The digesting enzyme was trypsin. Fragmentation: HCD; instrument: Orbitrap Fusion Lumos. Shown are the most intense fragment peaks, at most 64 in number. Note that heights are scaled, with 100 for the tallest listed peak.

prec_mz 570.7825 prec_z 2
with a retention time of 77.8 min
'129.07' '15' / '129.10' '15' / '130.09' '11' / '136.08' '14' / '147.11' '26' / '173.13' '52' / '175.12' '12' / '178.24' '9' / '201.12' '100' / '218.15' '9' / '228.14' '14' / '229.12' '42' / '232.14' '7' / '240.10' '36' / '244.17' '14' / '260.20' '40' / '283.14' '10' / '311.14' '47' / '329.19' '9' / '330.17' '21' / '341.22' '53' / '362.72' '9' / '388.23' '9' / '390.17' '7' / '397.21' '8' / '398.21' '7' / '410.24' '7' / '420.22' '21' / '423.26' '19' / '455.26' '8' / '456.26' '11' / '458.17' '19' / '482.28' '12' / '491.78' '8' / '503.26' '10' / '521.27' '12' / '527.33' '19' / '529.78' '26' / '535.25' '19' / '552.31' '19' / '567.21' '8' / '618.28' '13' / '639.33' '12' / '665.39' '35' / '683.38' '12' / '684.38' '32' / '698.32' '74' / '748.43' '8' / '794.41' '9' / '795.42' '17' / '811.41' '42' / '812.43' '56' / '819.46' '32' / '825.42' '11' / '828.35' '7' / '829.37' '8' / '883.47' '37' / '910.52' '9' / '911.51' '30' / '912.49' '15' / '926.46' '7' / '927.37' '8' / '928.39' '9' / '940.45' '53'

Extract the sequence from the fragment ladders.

The precursor sits at m/z 570.7825 with charge 2+, so the neutral mass is 1139.550 Da.

y ladder (C-terminus first), start = water + proton (19.018):
y1 147.11: +128.09 = K
y2 260.20: +113.09 = L/I
y3 423.26: +163.06 = Y
y4 552.31: +129.05 = E
y5 665.39: +113.08 = L/I
y6 812.43: +147.04 = M(+15.99)
y7 883.47: +71.04 = A
What remains between the final y ion and the whole peptide (MH+)? 257.09 = tentatively C(+57.02) + P, or E + Q, order unknown

What the steps support is [257.09]AM(+15.99)LEYLK; they leave the rest open. Read L as L or I.

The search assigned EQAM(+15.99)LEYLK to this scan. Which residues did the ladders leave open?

257.09 Da is EQ, whose residues add up to 257.101.
Total: 1139.553 Da calculated, 1139.550 Da from the precursor.

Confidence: 99%
Peak annotations: y1 = 147.11 | y2 = 260.20 | y3 = 423.26 | y4 = 552.31 | y5 = 665.39 | y6 = 812.43 | y7 = 883.47 | y1-H2O = 129.10 | y1-NH3 = 130.09 | y6-CH4SO = 748.43 | y6-H2O = 794.41 | y6-NH3++ = 398.21 | y7-CH4SO = 819.46 | b2-H2O = 240.10 | b3-H2O = 311.14 | b4-H2O = 458.17 | internal M(+15.99)LE = 390.17 | Imm-Y = 136.08